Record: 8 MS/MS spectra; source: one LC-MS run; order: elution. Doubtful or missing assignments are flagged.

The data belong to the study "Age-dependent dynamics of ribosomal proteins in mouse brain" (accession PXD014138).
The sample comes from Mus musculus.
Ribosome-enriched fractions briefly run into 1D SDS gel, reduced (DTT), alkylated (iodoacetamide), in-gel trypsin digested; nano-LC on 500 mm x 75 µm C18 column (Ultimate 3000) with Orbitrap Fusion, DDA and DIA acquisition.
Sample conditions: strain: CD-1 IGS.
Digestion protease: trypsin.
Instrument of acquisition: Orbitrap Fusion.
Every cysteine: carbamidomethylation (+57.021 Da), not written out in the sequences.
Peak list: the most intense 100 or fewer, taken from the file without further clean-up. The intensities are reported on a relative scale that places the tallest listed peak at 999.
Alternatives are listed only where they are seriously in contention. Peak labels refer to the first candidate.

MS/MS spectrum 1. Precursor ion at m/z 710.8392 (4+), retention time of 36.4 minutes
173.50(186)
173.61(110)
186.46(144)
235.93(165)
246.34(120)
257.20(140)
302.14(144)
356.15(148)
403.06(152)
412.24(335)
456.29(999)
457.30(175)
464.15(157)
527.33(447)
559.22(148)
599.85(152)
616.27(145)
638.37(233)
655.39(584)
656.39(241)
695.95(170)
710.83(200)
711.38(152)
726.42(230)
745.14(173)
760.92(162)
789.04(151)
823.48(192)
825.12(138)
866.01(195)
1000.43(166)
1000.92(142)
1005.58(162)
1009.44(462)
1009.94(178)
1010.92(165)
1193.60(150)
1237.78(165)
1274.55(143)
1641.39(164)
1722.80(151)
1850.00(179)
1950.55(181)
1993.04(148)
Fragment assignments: 356.15: b5, 412.24: y8^2+, 456.29: y4, 457.30: y4 isotope, 527.33: y5, 638.37: y6-NH3, 655.39: y6, 656.39: y6 isotope, 726.42: y7, 823.48: y8, 1000.43: b24-H2O^2+, 1009.44: b24^2+, 1009.94: b24^2+ isotope
Proposed peptide: GGGPSPTSGAPSPSHHSSSGGSSGPAQAPALR - 60% / other - 40%

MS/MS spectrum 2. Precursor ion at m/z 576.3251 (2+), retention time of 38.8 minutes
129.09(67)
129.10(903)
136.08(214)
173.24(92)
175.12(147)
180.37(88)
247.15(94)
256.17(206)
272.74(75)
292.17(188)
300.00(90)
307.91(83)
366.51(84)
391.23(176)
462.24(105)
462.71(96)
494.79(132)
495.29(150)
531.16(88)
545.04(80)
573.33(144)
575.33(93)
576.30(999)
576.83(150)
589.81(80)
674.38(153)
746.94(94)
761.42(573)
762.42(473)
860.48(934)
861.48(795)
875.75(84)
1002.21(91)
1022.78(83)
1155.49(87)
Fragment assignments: 136.08: immonium Y, 175.12: y1, 292.17: b2, 391.23: b3, 494.79: y9^2+, 495.29: y9^2+ isotope, 674.38: y6, 761.42: y7, 762.42: y7 isotope, 860.48: y8, 861.48: y8 isotope
Proposed peptide: YKVSTSPLTR - 99%
Modifications: none; Elemental formula: C51H86N14O16; Monoisotopic mass: 1150.6346 Da; Mass error: +0.9 ppm; Cleavages seen: 5 of 9; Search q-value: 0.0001; From protein: Thioredoxin-related transmembrane protein 2 (Tmx2, Q9D710); Position in protein: 206-215; Species: Mus musculus

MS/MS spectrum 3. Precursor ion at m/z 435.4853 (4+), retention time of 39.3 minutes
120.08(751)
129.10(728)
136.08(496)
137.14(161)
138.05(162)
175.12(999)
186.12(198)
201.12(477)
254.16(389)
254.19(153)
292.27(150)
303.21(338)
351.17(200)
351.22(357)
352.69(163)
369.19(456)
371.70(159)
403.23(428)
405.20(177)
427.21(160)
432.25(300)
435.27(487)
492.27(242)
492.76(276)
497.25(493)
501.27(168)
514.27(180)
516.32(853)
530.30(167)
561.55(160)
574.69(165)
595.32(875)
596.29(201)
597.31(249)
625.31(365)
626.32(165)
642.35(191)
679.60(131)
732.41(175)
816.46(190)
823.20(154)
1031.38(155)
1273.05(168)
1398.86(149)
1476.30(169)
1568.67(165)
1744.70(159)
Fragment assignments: 175.12: y1, 254.16: b2, 351.17: b3-H2O, 351.22: y6^2+, 369.19: b3, 403.23: y3, 492.27: y9-H2O^2+, 492.76: y9-NH3^2+, 497.25: b4, 501.27: y9^2+, 516.32: y4, 597.31: a5, 625.31: b5, 626.32: b5 isotope, 816.46: y7
Proposed peptide: RPDQQLQGDGKLIDR - 99%
Modifications: none; Elemental formula: C72H123N25O25; Monoisotopic mass: 1737.9122 Da; Mass error: -0.1 ppm; Cleavages seen: 10 of 14; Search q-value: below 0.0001; From protein: SERPINE1 mRNA-binding protein 1 (Serbp1, Q9CY58); Position in protein: 112-126; Species: Mus musculus

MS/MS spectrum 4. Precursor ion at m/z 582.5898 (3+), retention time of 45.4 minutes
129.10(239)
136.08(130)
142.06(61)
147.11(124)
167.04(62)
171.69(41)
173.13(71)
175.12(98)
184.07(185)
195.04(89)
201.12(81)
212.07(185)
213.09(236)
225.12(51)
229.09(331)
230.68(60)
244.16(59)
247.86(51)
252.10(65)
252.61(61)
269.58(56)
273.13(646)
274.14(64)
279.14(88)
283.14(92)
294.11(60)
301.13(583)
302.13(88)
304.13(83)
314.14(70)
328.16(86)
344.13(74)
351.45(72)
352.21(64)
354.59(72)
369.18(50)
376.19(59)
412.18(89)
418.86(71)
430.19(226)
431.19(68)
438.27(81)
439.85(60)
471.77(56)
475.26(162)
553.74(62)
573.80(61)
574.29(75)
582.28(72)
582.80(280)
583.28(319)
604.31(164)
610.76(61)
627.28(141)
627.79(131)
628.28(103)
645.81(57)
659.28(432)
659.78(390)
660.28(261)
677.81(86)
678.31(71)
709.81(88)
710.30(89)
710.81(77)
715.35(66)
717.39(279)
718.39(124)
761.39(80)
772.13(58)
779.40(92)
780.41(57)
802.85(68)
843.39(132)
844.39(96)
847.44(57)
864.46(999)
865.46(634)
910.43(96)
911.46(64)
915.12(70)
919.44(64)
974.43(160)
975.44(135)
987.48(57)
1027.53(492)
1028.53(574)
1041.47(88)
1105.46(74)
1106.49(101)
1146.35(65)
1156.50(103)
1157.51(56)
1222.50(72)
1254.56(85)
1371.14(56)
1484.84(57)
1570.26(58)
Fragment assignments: 129.10: y1-H2O, 136.08: immonium Y, 147.11: y1, 212.07: b2-NH3, 229.09: b2, 328.16: b3, 412.18: b4-NH3, 438.27: y3, 610.76: y9^2+, 627.28: y10-CH4SO^2+, 627.79: y10-CH4SO^2+ isotope, 628.28: y10-CH4SO^2+ 2nd isotope, 659.28: y10^2+, 659.78: y10^2+ isotope, 660.28: y10^2+ 2nd isotope, 677.81: y11-CH4SO^2+, 678.31: y11-CH4SO^2+ isotope, 709.81: y11^2+, 710.30: y11^2+ isotope, 710.81: y11^2+ 2nd isotope, 843.39: y6, 974.43: y7, 975.44: y7 isotope, 1041.47: y8-CH4SO, 1105.46: y8, 1156.50: y9-CH4SO, 1157.51: y9-CH4SO isotope
Proposed peptide: NNVTPDMMEEM[+15.9949]YKK - 98%
Modifications: oxidation on M11; Elemental formula: C72H116N18O26S3; Monoisotopic mass: 1744.7470 Da; Mass error: +0.3 ppm; Cleavages seen: 9 of 13; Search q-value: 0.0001; From protein: Large ribosomal subunit protein uL18 (Rpl5, P47962); Position in protein: 229-242; Species: Mus musculus
Probable co-eluting peptide: HYFIEVNSR, 2+, precursor 582.79. Ions: 175.12: y1, 301.13: b2, 376.19: y3, 475.26: y4, 604.31: y5, 717.39: y6, 864.46: y7, 1027.53: y8

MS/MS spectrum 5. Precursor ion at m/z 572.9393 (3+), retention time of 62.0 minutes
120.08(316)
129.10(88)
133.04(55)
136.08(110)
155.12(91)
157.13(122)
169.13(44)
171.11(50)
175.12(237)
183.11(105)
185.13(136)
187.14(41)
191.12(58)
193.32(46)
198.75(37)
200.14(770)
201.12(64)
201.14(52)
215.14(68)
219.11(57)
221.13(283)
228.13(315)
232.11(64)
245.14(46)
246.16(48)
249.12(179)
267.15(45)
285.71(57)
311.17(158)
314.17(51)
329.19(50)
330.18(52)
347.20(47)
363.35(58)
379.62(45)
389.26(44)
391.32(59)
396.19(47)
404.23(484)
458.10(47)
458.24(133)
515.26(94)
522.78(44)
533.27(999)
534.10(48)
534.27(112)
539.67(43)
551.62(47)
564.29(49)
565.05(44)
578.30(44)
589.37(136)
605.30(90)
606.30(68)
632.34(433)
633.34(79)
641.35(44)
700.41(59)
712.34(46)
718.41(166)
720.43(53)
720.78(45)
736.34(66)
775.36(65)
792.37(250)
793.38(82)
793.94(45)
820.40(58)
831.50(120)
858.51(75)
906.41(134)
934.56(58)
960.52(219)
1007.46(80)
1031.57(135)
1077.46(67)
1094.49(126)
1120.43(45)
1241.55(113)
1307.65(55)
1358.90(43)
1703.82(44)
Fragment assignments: 120.08: immonium F, 133.04: immonium C(cam), 175.12: y1, 187.14: int. IT-CO, 200.14: a2, 201.14: a2 isotope, 215.14: int. IT, 221.13: int. TF-CO, 228.13: b2, 246.16: y2, 249.12: int. TF, 311.17: b3-H2O, 329.19: b3, 330.18: y3-NH3, 347.20: y3, 396.19: int. TFF, 404.23: y4, 458.24: b4-H2O, 515.26: y5-H2O, 533.27: y5, 534.27: y5 isotope, 632.34: y6, 633.34: y6 isotope, 736.34: y13-H2O^2+, 792.37: y7, 793.38: b7-H2O, 906.41: y8, 1007.46: y9, 1077.46: y10-NH3, 1094.49: y10, 1241.55: y11
Proposed peptide: NITFFSTNCVEGTAR - 99%
Modifications: only the fixed ones; Elemental formula: C73H113N21O25S; Monoisotopic mass: 1715.7937 Da; Mass error: +1.4 ppm; Cleavages seen: 13 of 14; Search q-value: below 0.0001; From protein: Sodium/potassium-transporting ATPase subunit alpha-3 (Atp1a3, Q6PIC6); Position in protein: 231-245; Species: Mus musculus
Probable co-eluting peptide: IAELESLTLR, 2+, precursor 572.83. Ions: 185.13: b2, 314.17: b3, 589.37: y5, 718.41: y6, 831.50: y7, 1031.57: y9

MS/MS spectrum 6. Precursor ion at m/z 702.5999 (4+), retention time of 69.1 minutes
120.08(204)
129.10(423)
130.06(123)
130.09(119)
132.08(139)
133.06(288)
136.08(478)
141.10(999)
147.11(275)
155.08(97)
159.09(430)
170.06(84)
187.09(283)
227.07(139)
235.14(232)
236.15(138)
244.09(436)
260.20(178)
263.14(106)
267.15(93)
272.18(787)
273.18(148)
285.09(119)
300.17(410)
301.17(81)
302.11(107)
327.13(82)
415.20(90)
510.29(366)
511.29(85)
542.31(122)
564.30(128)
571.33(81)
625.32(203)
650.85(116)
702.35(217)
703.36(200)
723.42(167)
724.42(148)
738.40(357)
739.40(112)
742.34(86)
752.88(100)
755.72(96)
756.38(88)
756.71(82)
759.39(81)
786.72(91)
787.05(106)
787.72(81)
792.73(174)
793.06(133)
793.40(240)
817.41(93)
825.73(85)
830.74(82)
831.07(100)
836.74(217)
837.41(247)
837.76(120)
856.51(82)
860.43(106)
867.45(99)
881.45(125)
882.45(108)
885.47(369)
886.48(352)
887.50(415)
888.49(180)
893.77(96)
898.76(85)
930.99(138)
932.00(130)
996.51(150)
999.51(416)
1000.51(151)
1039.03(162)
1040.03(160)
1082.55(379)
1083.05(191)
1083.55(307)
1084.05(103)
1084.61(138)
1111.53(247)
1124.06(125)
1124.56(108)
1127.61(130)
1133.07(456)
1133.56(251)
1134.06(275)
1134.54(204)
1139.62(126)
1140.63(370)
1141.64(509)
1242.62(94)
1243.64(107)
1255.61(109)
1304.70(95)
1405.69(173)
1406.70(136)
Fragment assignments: 120.08: immonium F, 129.10: y1-H2O, 130.09: y1-NH3, 136.08: immonium Y, 147.11: y1, 159.09: immonium W, 235.14: int. VY-CO, 244.09: int. DQ, 260.20: y2, 263.14: int. VY, 272.18: a2, 273.18: a2 isotope, 300.17: b2, 301.17: b2 isotope, 302.11: int. WD, 415.20: b3, 510.29: y4, 511.29: y4 isotope, 564.30: y9^2+, 625.32: y5, 738.40: y6, 752.88: y12^2+, 755.72: y19^3+, 817.41: y13^2+, 836.74: y21^3+, 867.45: y7-H2O, 881.45: y14^2+, 885.47: y7, 886.48: y7 isotope, 898.76: y22^3+, 930.99: y15^2+, 999.51: y8, 1000.51: y8 isotope, 1039.03: y17^2+, 1082.55: y18^2+, 1083.05: y18^2+ isotope, 1083.55: y18^2+ 2nd isotope, 1124.06: y19-H2O^2+, 1124.56: y19-H2O^2+ isotope, 1127.61: y9, 1133.07: y19^2+, 1133.56: y19^2+ isotope, 1134.06: y19^2+ 2nd isotope, 1242.62: y10, 1243.64: y10 isotope, 1405.69: y11, 1406.70: y11 isotope
Proposed peptide: LWDQTSSEVKEVYDKNFLDSYIK - 99%
Modifications: none; Elemental formula: C128H191N29O42; Monoisotopic mass: 2806.3701 Da; Mass error: +0.1 ppm; Cleavages seen: 20 of 22; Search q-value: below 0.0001; From protein: Retinol dehydrogenase 7 (Rdh7, O88451); Position in protein: 225-247; Species: Mus musculus

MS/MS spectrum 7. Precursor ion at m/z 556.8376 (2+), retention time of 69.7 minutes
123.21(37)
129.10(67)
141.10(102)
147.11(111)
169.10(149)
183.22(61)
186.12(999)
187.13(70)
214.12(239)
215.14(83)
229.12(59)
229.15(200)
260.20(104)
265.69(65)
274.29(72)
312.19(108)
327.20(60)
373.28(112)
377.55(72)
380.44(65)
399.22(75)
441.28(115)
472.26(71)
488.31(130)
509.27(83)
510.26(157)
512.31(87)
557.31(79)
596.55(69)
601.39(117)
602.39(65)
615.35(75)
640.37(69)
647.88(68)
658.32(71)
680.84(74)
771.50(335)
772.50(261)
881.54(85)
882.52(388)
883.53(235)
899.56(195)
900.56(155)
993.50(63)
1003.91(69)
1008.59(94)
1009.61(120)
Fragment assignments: 129.10: y1-H2O, 147.11: y1, 186.12: a2, 187.13: a2 isotope, 214.12: b2, 229.12: int. ID, 260.20: y2, 373.28: y3, 399.22: int. GIID, 441.28: y8-H2O^2+, 488.31: y4, 601.39: y5, 602.39: y5 isotope, 771.50: y7, 772.50: y7 isotope, 881.54: y8-H2O, 882.52: y8-NH3, 883.53: y8-NH3 isotope, 899.56: y8, 900.56: y8 isotope
Proposed peptide: NVQGIIDILK - 99%
Modifications: none; Elemental formula: C50H89N13O15; Monoisotopic mass: 1111.6601 Da; Mass error: +0.5 ppm; Cleavages seen: 7 of 9; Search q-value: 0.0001; From protein: Leucine-rich PPR motif-containing protein, mitochondrial (Lrpprc, Q6PB66); Position in protein: 453-462; Species: Mus musculus

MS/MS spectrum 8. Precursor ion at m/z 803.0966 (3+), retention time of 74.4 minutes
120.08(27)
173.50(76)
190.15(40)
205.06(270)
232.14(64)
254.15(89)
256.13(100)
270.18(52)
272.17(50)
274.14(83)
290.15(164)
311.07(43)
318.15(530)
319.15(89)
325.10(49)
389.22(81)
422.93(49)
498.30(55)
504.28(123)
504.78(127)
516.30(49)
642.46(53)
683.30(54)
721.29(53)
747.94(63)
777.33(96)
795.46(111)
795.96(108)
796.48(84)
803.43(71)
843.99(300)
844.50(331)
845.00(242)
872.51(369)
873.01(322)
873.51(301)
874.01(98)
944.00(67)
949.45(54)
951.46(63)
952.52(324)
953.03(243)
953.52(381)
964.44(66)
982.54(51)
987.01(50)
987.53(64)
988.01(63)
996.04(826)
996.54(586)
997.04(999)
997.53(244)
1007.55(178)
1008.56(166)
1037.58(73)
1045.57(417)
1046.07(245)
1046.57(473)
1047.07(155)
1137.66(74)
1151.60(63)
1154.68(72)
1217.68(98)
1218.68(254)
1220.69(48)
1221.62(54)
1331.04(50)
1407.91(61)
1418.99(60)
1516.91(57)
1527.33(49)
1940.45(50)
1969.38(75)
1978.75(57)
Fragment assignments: 120.08: immonium F, 205.06: b2, 254.15: b3-CH4SO, 270.18: int. GLV, 272.17: y2, 290.15: a3, 318.15: b3, 319.15: b3 isotope, 389.22: int. QIF, 721.29: b7, 795.46: y14^2+, 795.96: y14^2+ isotope, 843.99: y15^2+, 844.50: y15^2+ isotope, 845.00: y15^2+ 2nd isotope, 872.51: y16^2+, 873.01: y16^2+ isotope, 873.51: y16^2+ 2nd isotope, 874.01: y16^2+ 3rd isotope, 944.00: y17-NH3^2+, 952.52: y17^2+, 987.53: y18-NH3^2+, 996.04: y18^2+, 996.54: y18^2+ isotope, 997.04: y18^2+ 2nd isotope, 1045.57: y19^2+, 1046.07: y19^2+ isotope, 1046.57: y19^2+ 2nd isotope, 1047.07: y19^2+ 3rd isotope, 1137.66: y10-NH3, 1154.68: y10
Proposed peptide: M[+15.9949]GLVSCGPPPQLPLAQIFGRPR - 90%
Modifications: oxidation on M1; Elemental formula: C107H175N31O28S2; Monoisotopic mass: 2406.2664 Da; Mass error: +0.6 ppm; Cleavages seen: 9 of 21; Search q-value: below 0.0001; From protein: Brevican core protein (Bcan, Q61361); Position in protein: 786-807; Species: Mus musculus